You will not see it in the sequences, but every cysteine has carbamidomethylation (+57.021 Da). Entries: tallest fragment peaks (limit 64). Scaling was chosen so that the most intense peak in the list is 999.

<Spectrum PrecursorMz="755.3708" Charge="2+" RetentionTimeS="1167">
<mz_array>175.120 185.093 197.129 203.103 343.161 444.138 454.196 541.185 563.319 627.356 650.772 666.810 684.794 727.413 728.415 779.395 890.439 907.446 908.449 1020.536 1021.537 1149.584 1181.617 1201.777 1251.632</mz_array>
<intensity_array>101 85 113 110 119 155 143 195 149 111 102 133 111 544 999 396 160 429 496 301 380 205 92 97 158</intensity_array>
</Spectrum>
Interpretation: ASTTEIQSELSSTR
Probability correct: 90%
Molecular formula: C60H104N18O27
Calculated monoisotopic mass: 1508.7318 Da
Error: -3.2 ppm
Intensity explained: 47%
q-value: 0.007
Order not shown by the fragments: A1-T4, S8-E9, L10-T13
Peak annotations:
| m/z | ion |
|---|---|
| 908.45 | y8 isotope |
| 907.45 | y8 |
| 779.40 | y7 |
| 1021.54 | y9 isotope |
| 1020.54 | y9 |
| 1149.58 | y10 |
| 890.44 | y8-NH3 |
| 563.32 | y5 |
| 343.16 | b4-H2O |
| 175.12 | y1 |

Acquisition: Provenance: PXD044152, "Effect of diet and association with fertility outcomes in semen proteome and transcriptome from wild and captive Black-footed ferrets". The sample was prepared from Mustela nigripes. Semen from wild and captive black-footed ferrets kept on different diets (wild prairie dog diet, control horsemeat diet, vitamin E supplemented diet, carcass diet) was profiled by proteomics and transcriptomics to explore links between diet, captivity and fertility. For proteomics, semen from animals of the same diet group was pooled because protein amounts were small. Conditions of this sample: material: semen (pooled by diet group); method: C18 nanoLC 60 min, Orbitrap Exploris 480, data-dependent acquisition. For digestion, trypsin was used.